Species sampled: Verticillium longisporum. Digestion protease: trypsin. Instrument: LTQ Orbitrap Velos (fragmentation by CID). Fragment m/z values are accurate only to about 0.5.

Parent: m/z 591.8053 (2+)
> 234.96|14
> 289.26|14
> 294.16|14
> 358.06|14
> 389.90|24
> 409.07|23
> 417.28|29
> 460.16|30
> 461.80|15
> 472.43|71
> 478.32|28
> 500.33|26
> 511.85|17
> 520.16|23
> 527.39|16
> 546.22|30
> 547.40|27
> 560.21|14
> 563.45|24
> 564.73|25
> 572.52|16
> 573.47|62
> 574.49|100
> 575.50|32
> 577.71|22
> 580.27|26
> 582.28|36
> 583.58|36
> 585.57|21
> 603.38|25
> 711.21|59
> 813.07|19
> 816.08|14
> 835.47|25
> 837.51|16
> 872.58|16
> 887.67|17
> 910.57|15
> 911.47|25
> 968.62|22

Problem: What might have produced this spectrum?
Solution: YALSFESLGPV, very strong, 98%

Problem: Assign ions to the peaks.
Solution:
472.43	y_5
835.47	y_8
234.96	b_2
582.28	b_5
711.21	b_6
911.47	b_8
968.62	b_9
417.28	b_4-H2O